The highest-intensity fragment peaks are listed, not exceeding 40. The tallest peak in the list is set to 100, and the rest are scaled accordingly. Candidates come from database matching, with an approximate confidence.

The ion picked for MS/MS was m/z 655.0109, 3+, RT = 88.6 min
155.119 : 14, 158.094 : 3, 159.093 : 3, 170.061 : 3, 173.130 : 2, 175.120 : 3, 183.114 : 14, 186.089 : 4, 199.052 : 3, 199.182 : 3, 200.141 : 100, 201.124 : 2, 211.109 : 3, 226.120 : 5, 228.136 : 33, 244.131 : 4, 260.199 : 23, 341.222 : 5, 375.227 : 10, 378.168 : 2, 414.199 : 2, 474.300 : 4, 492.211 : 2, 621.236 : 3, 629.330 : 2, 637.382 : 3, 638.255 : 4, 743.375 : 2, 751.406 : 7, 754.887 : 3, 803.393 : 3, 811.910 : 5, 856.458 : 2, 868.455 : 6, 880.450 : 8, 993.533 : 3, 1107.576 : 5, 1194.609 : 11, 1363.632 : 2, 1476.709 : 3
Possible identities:
  NILNADKSNLENYVDIK	confident, 99%
PTMs: none; Bonds covered: 11 of 16; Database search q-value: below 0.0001; Order taken from the database: N1-I2, A5-K7, N12-Y13, I16-K17
Fragment annotation: 200.141 = a2, 228.136 = b2, 260.199 = y2, 1194.609 = y10, 375.227 = y3, 880.450 = y7, 751.406 = y6, 868.455 = y15^2, 1107.576 = y9, 811.910 = y14^2, 341.222 = b3, 186.089 = int NA, 244.131 = int DK, 474.300 = y4, 993.533 = y8, 158.094 = int NA-CO, 803.393 = y14-NH3^2, 211.109 = b2-NH3, 754.887 = y13^2, 378.168 = int YVD, 414.199 = int LNAD, 856.458 = b8, 492.211 = int NYVD

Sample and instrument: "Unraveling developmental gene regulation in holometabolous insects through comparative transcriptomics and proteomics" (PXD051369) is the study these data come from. Sample species: Bombyx mori. Sample conditions: material: whole animal; time: egg, freshly laid (white); stage: egg. The protease here was trypsin. Instrument: Orbitrap Exploris 480 (fragmentation by HCD).